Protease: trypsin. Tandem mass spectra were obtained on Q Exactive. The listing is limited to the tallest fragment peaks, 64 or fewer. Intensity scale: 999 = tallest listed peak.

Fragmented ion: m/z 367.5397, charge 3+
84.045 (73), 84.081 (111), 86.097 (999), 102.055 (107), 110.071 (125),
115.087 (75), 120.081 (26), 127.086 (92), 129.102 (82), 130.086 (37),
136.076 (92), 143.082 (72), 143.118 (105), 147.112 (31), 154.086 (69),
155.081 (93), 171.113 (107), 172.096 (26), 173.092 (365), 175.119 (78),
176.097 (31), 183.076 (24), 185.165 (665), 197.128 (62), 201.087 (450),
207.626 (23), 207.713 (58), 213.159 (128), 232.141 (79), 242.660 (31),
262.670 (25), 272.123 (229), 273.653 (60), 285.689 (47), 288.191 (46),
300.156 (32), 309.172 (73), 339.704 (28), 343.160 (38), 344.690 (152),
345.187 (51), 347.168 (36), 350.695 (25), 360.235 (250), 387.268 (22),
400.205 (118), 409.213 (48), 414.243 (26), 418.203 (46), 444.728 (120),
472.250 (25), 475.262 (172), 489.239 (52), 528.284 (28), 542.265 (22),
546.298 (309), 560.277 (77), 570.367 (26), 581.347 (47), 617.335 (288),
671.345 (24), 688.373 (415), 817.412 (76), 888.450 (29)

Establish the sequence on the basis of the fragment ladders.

The precursor ion at m/z 367.5397 carries charge 3+, so its neutral mass is 1099.597 Da.

y ions in order from the C-terminus, measured from water plus a proton (19.018):
y1 147.112: +128.094 = K
y3 360.235: +213.123 = possibly G + R, or N + V
y4 475.262: +115.027 = D
y5 546.298: +71.036 = A
y6 617.335: +71.037 = A
y7 688.373: +71.038 = A
y8 817.412: +129.039 = E
y9 888.450: +71.038 = A
Last y ion to whole peptide (MH+): 212.15 = possibly L/I + V

That gives [212.15 Da]AEAAAD[213.123 Da]K; these steps do not settle the rest.

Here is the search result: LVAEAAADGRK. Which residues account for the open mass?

The gap of 212.15 is LV, calculated 212.152.
The gap of 213.123 is GR, calculated 213.123.
Total: 1099.599 Da calculated, 1099.597 Da from the precursor.

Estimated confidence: 99%
Fragment matches: {"147.112": "y1", "360.235": "y3", "475.262": "y4", "546.298": "y5", "273.653": "y5 2+", "617.335": "y6", "309.172": "y6 2+", "688.373": "y7", "344.690": "y7 2+", "817.412": "y8", "409.213": "y8 2+", "888.450": "y9", "444.728": "y9 2+", "213.159": "b2", "129.102": "y1-H2O", "130.086": "y1-NH3", "528.284": "y5-H2O", "671.345": "y7-NH3", "400.205": "y8-H2O 2+", "185.165": "a2", "115.087": "int. AA-CO", "143.082": "int. AA", "143.118": "int. VA-CO", "171.113": "int. VA", "173.092": "int. AE-CO", "183.076": "int. AE-H2O", "201.087": "int. AE", "272.123": "int. AEA", "300.156": "int. VAE", "343.160": "int. AEAA", "84.045": "imm E-H2O", "84.081": "imm K-NH3", "86.097": "imm L/I", "102.055": "imm E"}